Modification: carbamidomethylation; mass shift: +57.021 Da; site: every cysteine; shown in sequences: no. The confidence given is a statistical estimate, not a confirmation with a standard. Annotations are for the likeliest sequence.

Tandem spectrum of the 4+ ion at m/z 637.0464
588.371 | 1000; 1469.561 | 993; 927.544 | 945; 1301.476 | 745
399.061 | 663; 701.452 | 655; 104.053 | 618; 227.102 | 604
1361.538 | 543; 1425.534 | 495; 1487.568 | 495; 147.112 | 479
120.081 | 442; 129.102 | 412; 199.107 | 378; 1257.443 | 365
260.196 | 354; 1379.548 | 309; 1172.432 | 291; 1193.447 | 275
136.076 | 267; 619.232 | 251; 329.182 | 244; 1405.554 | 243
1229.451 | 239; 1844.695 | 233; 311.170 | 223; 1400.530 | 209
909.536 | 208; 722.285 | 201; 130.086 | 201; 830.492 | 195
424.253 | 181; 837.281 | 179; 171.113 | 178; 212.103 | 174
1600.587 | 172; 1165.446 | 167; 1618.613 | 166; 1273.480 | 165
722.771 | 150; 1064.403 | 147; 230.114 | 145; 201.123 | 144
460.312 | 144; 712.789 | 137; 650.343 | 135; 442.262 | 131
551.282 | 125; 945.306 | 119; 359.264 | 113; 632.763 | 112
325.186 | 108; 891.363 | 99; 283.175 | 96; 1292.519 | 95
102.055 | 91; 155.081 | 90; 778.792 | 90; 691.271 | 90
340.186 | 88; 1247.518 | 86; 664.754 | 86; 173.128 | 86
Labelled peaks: 147.112 is y1+, 260.196 is y2+, 359.264 is y3+, 460.312 is y4+, 588.371 is y6+, 701.452 is y7+, 830.492 is y8+, 927.544 is y9+, 199.107 is b2+, 945.306 is b9+, 1172.432 is b11+, 1301.476 is b12+, 1400.530 is b13+, 1487.568 is b14+, 1618.613 is b15+, 1844.695 is b17+, 129.102 is y1-H2O+, 130.086 is y1-NH3+, 909.536 is y9-H2O+, 1469.561 is b14-H2O+, 1600.587 is b15-H2O+, 171.113 is a2+, 1273.480 is a12+, 173.128 is internal TV-CO, 201.123 is internal TV, 212.103 is internal GAT-H2O, 227.102 is internal PE, 230.114 is internal GAT, 329.182 is internal GATV, 340.186 is internal PEL, 102.055 is imm. E, 104.053 is imm. M, 120.081 is imm. F
Proposed sequence: TPM(+15.99)GGFQGDLNEVSMPELGATVIK with a calcium ion in place of two protons (+37.947 Da) (unlocalised)
Estimated confidence: 0.90
Lower-ranked matches: -

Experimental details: The sample was digested using trypsin. Mass spectrometer: Q Exactive. Fragment peaks have been charge-reduced to 1+ wherever their charge could be determined.